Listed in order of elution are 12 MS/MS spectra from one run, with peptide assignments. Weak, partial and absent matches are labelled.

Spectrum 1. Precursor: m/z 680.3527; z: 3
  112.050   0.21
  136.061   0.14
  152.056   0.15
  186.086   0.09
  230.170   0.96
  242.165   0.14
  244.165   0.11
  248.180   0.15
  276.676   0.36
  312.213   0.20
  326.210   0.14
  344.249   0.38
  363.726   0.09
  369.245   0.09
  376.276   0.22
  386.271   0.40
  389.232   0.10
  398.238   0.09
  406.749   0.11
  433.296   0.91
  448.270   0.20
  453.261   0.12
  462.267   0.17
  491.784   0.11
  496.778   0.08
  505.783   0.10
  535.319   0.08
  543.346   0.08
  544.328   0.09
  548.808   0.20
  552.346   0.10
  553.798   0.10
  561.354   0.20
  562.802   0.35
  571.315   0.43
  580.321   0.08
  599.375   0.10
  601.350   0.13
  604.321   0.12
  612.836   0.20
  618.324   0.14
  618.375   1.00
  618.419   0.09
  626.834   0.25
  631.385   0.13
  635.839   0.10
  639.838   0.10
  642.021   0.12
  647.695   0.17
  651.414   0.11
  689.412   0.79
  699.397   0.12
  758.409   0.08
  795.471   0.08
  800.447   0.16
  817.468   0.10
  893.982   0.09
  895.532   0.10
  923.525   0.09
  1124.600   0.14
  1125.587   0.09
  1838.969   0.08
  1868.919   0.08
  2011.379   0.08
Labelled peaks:
y1 376.276
y2 433.296
y3 561.354
y4 618.375
y5 689.412
y6 817.468
b1 386.271
b2(2+) 242.165
y3-H2O 543.346
y3-NH3 544.328
y4-NH3 601.350
y6-NH3 800.447
b3-H3PO4 552.346
b3-H3PO4(2+) 276.676
b4-H3PO4 651.414
b4-H3PO4(2+) 326.210
b6-H3PO4 795.471
b6-H3PO4(2+) 398.238
b7-H3PO4 923.525
b7-H3PO4(2+) 462.267
b8-H3PO4(2+) 505.783
b9-H3PO4 1124.600
b9-H3PO4(2+) 562.802
b10-H3PO4(2+) 626.834
prec-H3PO4(3+) 647.695
int GQ 186.086
whole tag 230.170
Hits:
* (+229.16)-RPS(+79.97)VGSQSNQAGQGK(+229.16): good
Modifications: a TMT 6/10/11-plex tag on the N-terminus, phosphorylation on S3 and a TMT 6/10/11-plex tag on K15; Elemental formula: C75[13C]8H142N25[15N]2O30P; Taxon: Homo sapiens

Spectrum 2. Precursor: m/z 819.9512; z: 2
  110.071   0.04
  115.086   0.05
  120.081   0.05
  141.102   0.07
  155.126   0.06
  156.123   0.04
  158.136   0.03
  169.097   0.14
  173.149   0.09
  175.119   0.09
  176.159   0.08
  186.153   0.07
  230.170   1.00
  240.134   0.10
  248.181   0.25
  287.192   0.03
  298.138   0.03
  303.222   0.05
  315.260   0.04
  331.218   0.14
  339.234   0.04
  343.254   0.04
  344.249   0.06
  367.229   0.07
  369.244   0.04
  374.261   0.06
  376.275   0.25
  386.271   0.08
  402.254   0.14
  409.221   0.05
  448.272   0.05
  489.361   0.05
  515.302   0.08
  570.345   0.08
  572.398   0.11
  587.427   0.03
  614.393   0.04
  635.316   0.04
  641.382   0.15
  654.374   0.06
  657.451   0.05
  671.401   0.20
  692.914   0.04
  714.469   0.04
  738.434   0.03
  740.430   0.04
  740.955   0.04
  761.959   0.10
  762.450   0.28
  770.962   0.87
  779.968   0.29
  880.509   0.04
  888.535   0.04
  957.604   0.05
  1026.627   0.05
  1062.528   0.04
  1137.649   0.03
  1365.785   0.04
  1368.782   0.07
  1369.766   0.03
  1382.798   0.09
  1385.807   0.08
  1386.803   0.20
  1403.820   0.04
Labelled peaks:
y1 376.275
y2 489.361
y4 657.451
y5 714.469
b1 386.271
b4 671.401
b4-NH3 654.374
b5-H2O 740.430
prec-H3PO4(2+) 770.962
whole tag 230.170
Hits:
* (+229.16)-RLGDSS(+79.97)GPALK(+229.16): tentative
* (+229.16)-RLGDS(+79.97)SGPALK(+229.16): tentative
Localization is not certain.
Taxon: Homo sapiens

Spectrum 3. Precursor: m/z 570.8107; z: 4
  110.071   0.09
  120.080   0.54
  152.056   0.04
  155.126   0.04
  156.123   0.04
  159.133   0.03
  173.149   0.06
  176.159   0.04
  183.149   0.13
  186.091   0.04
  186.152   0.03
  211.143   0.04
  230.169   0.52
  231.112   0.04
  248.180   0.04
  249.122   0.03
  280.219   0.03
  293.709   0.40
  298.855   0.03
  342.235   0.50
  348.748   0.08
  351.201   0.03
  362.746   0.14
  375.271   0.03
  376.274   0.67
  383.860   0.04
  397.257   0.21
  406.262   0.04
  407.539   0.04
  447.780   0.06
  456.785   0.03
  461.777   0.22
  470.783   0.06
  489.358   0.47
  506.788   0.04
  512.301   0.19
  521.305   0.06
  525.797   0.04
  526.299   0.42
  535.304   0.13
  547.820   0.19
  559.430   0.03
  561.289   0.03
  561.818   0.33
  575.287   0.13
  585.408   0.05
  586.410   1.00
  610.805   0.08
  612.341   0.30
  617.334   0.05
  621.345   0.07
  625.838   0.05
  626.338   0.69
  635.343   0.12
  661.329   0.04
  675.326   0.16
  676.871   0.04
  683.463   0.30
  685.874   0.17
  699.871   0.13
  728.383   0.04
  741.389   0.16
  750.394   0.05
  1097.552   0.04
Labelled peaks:
y1 376.274
y2 489.358
y3 586.410
y3(2+) 293.709
y4 683.463
y4(2+) 342.235
b2(2+) 362.746
b5(2+) 575.287
b5(3+) 383.860
b6(2+) 610.805
b6(3+) 407.539
b7(2+) 675.326
b3-H3PO4(2+) 397.257
b4-H3PO4(2+) 461.777
b5-H3PO4(2+) 526.299
b6-H3PO4(2+) 561.818
b7-H3PO4(2+) 626.338
b8-H3PO4(2+) 699.871
b9-H3PO4(2+) 750.394
a1 559.430
int PL-CO 183.149
int PL 211.143
int FT-H2O 231.112
int FT 249.122
imm. H 110.071
imm. F 120.080
whole tag 230.169
Hits:
* (+229.16)-K(+229.16)HS(+79.97)EEAEFTPPLK(+229.16): firm
Modifications: a TMT 6/10/11-plex tag on the N-terminus, a TMT 6/10/11-plex tag on K1, phosphorylation on S3 and a TMT 6/10/11-plex tag on K13; Elemental formula: C92[13C]12H166N20[15N]3O31P; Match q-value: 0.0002; Taxon: Homo sapiens

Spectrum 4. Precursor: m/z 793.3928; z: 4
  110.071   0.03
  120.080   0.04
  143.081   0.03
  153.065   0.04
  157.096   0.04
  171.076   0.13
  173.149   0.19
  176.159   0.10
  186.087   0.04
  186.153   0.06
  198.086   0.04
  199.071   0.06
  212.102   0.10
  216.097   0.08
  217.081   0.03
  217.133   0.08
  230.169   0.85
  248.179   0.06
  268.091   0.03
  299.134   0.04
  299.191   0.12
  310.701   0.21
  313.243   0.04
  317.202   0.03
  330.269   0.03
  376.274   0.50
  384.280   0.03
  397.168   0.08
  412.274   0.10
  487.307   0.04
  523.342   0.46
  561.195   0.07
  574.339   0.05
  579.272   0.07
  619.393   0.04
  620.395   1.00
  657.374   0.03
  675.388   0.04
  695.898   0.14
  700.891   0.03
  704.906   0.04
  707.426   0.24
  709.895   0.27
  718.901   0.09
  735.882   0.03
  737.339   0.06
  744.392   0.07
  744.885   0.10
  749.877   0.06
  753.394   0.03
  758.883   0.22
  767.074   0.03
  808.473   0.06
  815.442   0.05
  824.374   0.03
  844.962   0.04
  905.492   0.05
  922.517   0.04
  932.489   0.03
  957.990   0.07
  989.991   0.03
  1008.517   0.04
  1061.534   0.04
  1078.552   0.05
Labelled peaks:
y1 376.274
y2 523.342
y3 620.395
y3(2+) 310.701
y4 707.426
y5 808.473
y6 922.517
b1 397.168
b10(2+) 758.883
y6-NH3 905.492
b2-H3PO4 412.274
b3-H2O 579.272
b5-H3PO4 657.374
b5-H2O 737.339
b6-H2O 824.374
b8-H3PO4 932.489
b9-H3PO4 1061.534
b10-H3PO4(2+) 709.895
b10-H2O(2+) 749.877
b12-H3PO4(2+) 815.442
b15-H3PO4(2+) 989.991
int AN 186.087
int NT-H2O 198.086
int SE-H2O 199.071
int PN 212.102
int NT 216.097
int SE 217.081
int PNS 299.134
int EK(+229.16) 487.307
int PNSM(+15.99)D 561.195
int SEK(+229.16) 574.339
int TSEK(+229.16) 675.388
imm. F 120.080
whole tag 230.169
Hits:
* (+229.16)-S(+79.97)ISGTSTSEK(+229.16)PNSM(+15.99)DTANTSPFK(+229.16): tentative
* (+229.16)-SISGTS(+79.97)TSEK(+229.16)PNSM(+15.99)DTANTSPFK(+229.16): speculative
* (+229.16)-SISGTST(+79.97)SEK(+229.16)PNSM(+15.99)DTANTSPFK(+229.16): speculative
* (+229.16)-SISGTSTS(+79.97)EK(+229.16)PNSM(+15.99)DTANTSPFK(+229.16): speculative
Localization is not certain.
Taxon: Homo sapiens

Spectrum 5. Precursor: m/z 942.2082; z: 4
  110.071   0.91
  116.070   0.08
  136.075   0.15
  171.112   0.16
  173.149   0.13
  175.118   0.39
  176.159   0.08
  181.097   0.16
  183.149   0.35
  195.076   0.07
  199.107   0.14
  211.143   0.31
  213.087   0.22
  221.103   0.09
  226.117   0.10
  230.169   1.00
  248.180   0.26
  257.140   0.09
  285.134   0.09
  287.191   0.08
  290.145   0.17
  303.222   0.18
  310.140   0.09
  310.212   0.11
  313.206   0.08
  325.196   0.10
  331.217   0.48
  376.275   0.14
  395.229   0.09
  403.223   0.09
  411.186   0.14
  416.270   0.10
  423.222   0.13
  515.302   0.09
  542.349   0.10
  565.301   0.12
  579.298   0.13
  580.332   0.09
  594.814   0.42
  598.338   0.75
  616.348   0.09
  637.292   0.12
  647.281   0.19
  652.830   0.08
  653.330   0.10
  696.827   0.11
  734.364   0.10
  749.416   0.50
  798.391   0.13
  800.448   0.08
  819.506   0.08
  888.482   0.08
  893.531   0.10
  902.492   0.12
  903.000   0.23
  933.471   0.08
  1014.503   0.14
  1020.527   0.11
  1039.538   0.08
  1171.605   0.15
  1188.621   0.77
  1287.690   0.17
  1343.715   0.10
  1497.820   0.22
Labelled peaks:
y1 175.118
y2 290.145
y5 647.281
y8 1188.621
y8(2+) 594.814
y9 1287.690
y11 1497.820
y11(2+) 749.416
b1 331.217
b3 515.302
b4 616.348
b9(2+) 637.292
y8-NH3 1171.605
b4-H2O 598.338
a1 303.222
int TP-CO 171.112
int TP-H2O 181.097
int PL-CO 183.149
int TP 199.107
int PL 211.143
int PD 213.087
int PQ 226.117
int HF-CO 257.140
int HF 285.134
int PDP 310.140
int PLV 310.212
int PTPD 411.186
int PDPL 423.222
int PSK(+229.16) 542.349
imm. H 110.071
imm. Y 136.075
whole tag 230.169
Hits:
* (+229.16)-TPSTPQS(+79.97)QHFYQM(+15.99)PTPDPLVPSK(+229.16)PMEDR: tentative
* (+229.16)-TPST(+79.97)PQSQHFYQM(+15.99)PTPDPLVPSK(+229.16)PMEDR: speculative
Localization is not certain.
Taxon: Homo sapiens

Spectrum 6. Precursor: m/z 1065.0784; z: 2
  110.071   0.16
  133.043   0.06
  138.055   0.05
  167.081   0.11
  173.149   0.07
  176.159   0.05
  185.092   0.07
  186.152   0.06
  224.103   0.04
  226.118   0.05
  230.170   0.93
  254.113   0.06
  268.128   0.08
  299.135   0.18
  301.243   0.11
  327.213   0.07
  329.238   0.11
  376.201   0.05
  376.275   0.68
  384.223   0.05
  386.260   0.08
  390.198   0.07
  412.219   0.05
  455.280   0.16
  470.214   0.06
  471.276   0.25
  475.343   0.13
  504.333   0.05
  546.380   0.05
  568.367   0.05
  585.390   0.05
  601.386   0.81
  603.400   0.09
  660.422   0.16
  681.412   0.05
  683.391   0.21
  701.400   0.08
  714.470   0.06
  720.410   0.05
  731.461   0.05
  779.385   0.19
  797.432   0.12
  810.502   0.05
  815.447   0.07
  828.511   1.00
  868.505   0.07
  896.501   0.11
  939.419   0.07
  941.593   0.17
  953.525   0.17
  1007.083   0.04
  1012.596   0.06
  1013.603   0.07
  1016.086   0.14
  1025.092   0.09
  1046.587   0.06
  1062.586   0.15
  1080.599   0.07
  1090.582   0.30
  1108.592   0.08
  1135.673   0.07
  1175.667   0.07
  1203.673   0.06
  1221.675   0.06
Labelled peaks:
y1 376.275
y2 475.343
y3 546.380
y4 603.400
y5 660.422
y6 731.461
y7 828.511
y8 941.593
y10 1135.673
b1 329.238
b2 386.260
y4-H2O 585.390
b3-H3PO4 455.280
b4-H3PO4 568.367
b5-H3PO4 683.391
b6-H3PO4 797.432
b7-H3PO4 896.501
b8-H3PO4 953.525
b9-H3PO4 1090.582
b10-H3PO4 1203.673
a1 301.243
prec-H3PO4(2+) 1016.086
int PAG 226.118
imm. H 110.071
whole tag 230.170
Hits:
* (+229.16)-VGS(+79.97)LDNVGHLPAGGAVK(+229.16): firm
Modifications: a TMT 6/10/11-plex tag on the N-terminus, phosphorylation on S3 and a TMT 6/10/11-plex tag on K17; Elemental formula: C85[13C]8H156N23[15N]2O29P; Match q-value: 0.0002; Taxon: Homo sapiens

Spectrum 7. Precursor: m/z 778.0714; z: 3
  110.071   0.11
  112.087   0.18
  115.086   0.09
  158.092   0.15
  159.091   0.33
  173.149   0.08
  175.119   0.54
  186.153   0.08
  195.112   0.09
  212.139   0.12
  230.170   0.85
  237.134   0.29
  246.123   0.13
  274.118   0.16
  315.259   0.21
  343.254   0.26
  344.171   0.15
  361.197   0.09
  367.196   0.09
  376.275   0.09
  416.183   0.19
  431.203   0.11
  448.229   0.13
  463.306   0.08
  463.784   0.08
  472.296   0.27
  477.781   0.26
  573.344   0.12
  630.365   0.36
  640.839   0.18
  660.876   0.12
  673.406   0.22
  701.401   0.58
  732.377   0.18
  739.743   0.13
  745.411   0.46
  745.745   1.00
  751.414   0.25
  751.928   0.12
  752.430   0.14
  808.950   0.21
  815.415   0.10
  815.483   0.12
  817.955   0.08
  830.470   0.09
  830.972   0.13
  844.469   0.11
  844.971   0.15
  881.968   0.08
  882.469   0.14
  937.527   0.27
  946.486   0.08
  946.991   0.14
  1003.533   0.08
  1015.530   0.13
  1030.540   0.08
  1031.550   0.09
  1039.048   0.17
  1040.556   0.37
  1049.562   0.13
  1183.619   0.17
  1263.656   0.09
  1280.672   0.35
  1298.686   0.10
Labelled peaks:
y1 175.119
y2 361.197
y3 448.229
y6 732.377
b1 343.254
b2 472.296
b3 573.344
b4 630.365
b5 701.401
b7(2+) 477.781
b11(2+) 660.876
y1-NH3 158.092
y2-NH3 344.171
y3-NH3 431.203
y7-H3PO4 815.415
y9-H3PO4 1015.530
y11-H3PO4 1183.619
y12-H3PO4 1280.672
y12-H3PO4(2+) 640.839
y17-H3PO4(2+) 881.968
y18-H3PO4(2+) 946.486
b7-NH3 937.527
b13-H3PO4(2+) 751.928
b14-H3PO4(2+) 808.950
b15-H3PO4(2+) 844.469
a1 315.259
a5 673.406
prec-H3PO4(3+) 745.411
int PP 195.112
int SW-CO 246.123
int SW 274.118
int PPAT 367.196
imm. R-NH3 112.087
imm. W 159.091
whole tag 230.170
prec-H3PO4(3+) M+1 745.745
b13-H3PO4(2+) M+1 752.430
b15-H3PO4(2+) M+1 844.971
y17-H3PO4(2+) M+1 882.469
y18-H3PO4(2+) M+1 946.991
Hits:
* (+229.16)-LETGAPRPPATVT(+79.97)NAVSWR: firm
Modifications: a TMT 6/10/11-plex tag on the N-terminus and phosphorylation on T13; Elemental formula: C97[13C]4H164N28[15N]O32P; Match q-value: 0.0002; Taxon: Homo sapiens

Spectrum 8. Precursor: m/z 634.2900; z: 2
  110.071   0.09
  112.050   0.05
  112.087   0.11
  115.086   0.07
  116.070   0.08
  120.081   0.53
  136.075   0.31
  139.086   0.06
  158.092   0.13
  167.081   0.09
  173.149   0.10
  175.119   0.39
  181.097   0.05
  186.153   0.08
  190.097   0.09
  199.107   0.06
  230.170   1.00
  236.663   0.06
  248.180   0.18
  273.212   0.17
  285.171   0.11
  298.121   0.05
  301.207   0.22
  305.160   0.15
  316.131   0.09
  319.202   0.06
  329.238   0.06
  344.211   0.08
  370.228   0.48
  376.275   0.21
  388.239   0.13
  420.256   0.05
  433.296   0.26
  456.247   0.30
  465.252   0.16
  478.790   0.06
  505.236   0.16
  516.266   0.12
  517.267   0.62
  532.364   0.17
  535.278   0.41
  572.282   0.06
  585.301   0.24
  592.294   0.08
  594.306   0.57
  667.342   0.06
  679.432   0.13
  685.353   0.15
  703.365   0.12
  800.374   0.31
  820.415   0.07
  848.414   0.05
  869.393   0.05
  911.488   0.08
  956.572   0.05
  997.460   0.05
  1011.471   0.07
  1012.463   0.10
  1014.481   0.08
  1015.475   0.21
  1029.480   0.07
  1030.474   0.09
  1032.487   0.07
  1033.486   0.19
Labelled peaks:
y1 175.119
y4 572.282
y6 800.374
b1 301.207
y1-NH3 158.092
y2-NH3 305.160
y7-H3PO4 869.393
b2-H3PO4 370.228
b5-H3PO4 685.353
b6-H3PO4 848.414
a1 273.212
prec-H3PO4(2+) 585.301
int PMS-H2O 298.121
int PMS 316.131
imm. R-NH3 112.087
imm. F 120.081
imm. Y 136.075
whole tag 230.170
Hits:
* (+229.16)-AS(+79.97)PMSYFR: firm
Modifications: a TMT 6/10/11-plex tag on the N-terminus and phosphorylation on S2; Elemental formula: C51[13C]4H84N12[15N]O17PS; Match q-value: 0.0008; Taxon: Homo sapiens

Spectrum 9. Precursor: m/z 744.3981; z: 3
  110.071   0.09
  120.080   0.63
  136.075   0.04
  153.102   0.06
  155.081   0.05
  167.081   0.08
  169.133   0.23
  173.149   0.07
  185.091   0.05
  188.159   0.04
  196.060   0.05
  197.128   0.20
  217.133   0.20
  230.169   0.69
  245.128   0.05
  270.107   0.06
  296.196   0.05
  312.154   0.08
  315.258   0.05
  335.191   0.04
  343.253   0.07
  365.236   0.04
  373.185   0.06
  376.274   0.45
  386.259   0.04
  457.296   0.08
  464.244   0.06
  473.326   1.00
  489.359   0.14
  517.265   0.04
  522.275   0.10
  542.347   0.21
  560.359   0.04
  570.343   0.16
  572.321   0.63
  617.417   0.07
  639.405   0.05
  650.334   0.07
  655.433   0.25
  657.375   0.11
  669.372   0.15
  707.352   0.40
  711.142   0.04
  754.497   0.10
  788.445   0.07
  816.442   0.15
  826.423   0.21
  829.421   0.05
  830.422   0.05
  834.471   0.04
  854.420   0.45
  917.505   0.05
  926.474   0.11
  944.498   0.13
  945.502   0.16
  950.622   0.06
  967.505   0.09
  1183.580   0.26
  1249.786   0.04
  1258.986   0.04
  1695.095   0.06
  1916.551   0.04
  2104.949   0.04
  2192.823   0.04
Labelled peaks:
y1 376.274
y2 473.326
b2 522.275
b3 650.334
b4 707.352
b5 854.420
b6 967.505
b8 1183.580
y3-H3PO4 542.347
y3-NH3(2+) 312.154
y4-H3PO4 655.433
y5-H3PO4 754.497
y5-H2O 834.471
y7-H3PO4 950.622
a1 365.236
a5 826.423
int PV-CO 169.133
int PV 197.128
int PVV 296.196
imm. F 120.080
imm. Y 136.075
whole tag 230.169
Hits:
* (+229.16)-YEQGFITDPVVLS(+79.97)PK(+229.16): firm
Modifications: a TMT 6/10/11-plex tag on the N-terminus, phosphorylation on S13 and a TMT 6/10/11-plex tag on K15; Elemental formula: C95[13C]8H162N19[15N]2O31P; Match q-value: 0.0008; Taxon: Homo sapiens

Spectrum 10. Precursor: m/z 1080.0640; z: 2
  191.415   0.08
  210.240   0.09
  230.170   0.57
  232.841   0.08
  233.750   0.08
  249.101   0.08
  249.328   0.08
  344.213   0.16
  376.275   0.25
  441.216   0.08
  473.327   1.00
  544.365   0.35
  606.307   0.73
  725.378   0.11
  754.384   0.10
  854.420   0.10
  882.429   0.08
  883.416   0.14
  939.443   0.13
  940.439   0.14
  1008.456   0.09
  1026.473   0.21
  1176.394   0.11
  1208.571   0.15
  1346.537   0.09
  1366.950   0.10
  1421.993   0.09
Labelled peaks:
y1 376.275
y2 473.327
y3 544.365
b1 344.213
b3 606.307
b6 939.443
b7 1026.473
b7-H2O 1008.456
b9-H3PO4 1208.571
whole tag 230.170
b6 M+1 940.439
Hits:
* (+229.16)-NFDFEGSLS(+79.97)PVIAPK(+229.16): firm
Modifications: a TMT 6/10/11-plex tag on the N-terminus, phosphorylation on S9 and a TMT 6/10/11-plex tag on K15; Elemental formula: C91[13C]8H154N19[15N]2O30P; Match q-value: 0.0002; Taxon: Homo sapiens

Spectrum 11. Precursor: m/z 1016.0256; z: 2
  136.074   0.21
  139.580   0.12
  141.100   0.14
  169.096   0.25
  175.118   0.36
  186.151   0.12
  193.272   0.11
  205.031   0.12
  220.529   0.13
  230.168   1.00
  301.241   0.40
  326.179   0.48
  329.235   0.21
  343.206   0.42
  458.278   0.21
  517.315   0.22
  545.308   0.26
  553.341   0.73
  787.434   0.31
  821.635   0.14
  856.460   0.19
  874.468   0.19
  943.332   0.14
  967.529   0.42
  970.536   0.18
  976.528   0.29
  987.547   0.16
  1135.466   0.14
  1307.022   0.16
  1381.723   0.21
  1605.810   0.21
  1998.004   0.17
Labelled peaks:
y1 175.118
y3 343.206
y5 553.341
b1 329.235
b2 458.278
b3 545.308
b5 787.434
b6 874.468
b7 987.547
y3-NH3 326.179
b6-H2O 856.460
a1 301.241
a3 517.315
int PA-CO 141.100
int PA 169.096
imm. Y 136.074
whole tag 230.168
Hits:
* (+229.16)-VESLESLYFT(+79.97)PIPAR: good
Modifications: a TMT 6/10/11-plex tag on the N-terminus and phosphorylation on T10; Elemental formula: C88[13C]4H145N19[15N]O29P; Taxon: Homo sapiens

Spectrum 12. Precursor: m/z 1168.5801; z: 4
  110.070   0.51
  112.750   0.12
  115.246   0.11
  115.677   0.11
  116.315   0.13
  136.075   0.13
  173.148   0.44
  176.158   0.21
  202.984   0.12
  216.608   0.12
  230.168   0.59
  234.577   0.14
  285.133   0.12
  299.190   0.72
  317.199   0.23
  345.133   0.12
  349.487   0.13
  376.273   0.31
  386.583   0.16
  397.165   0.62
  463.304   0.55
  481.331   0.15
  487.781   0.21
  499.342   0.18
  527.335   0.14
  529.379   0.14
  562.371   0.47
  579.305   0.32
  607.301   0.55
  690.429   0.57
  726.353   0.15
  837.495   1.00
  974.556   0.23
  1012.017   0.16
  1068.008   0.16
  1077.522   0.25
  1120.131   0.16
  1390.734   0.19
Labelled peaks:
y1 376.273
y2 463.304
y3 562.371
y4 690.429
y5 837.495
y6 974.556
y6(2+) 487.781
y10 1390.734
b1 397.165
b3 607.301
a3 579.305
int HF 285.133
imm. H 110.070
imm. Y 136.075
whole tag 230.168
Hits:
* (+229.16)-S(+79.97)PLPPEEEAK(+229.16)DEEEDQTLVNLDTYTSDLHFQVSK(+229.16): tentative
* (+229.16)-SPLPPEEEAK(+229.16)DEEEDQT(+79.97)LVNLDTYTSDLHFQVSK(+229.16): speculative
* (+229.16)-SPLPPEEEAK(+229.16)DEEEDQTLVNLDT(+79.97)YTSDLHFQVSK(+229.16): speculative
Localization is not certain.

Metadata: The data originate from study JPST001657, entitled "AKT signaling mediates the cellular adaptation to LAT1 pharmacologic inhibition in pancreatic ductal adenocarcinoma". Origin (species): Homo sapiens. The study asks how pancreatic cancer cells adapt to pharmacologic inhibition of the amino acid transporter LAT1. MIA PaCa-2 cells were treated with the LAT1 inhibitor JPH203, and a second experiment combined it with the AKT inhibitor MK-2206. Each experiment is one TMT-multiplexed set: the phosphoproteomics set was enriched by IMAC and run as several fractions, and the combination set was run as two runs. Proteins were proteolysed with trypsin. These spectra were measured on Q Exactive.